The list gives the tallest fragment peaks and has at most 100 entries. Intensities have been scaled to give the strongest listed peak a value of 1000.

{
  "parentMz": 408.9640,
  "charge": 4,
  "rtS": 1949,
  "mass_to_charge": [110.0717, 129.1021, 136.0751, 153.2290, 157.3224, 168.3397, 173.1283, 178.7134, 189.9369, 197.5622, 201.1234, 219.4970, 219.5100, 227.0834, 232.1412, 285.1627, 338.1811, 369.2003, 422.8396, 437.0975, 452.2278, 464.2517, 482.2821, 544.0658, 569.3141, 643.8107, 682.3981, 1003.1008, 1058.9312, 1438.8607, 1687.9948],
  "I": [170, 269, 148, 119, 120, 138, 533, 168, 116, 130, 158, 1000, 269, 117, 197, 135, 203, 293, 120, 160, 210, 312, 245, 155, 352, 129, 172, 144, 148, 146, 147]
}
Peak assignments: 232.1412 (y2) | 369.2003 (y3) | 482.2821 (y4) | 569.3141 (y5) | 285.1627 (y5^2+) | 682.3981 (y6) | 464.2517 (b4) | 338.1811 (internal SLH) | 110.0717 (H immonium) | 136.0751 (Y immonium)
Proposed sequence: KYTAVDGSELSLHGR, good, 90%
Modifications: none
Monoisotopic mass: 1631.8267 Da
Error: +0.1 ppm
Measured neutral mass: 1631.827 Da
Order not shown by the fragments: K1-A4, V5-E9, G14-R15

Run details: Enzyme used for proteolysis: trypsin. Setup: Q Exactive, HCD.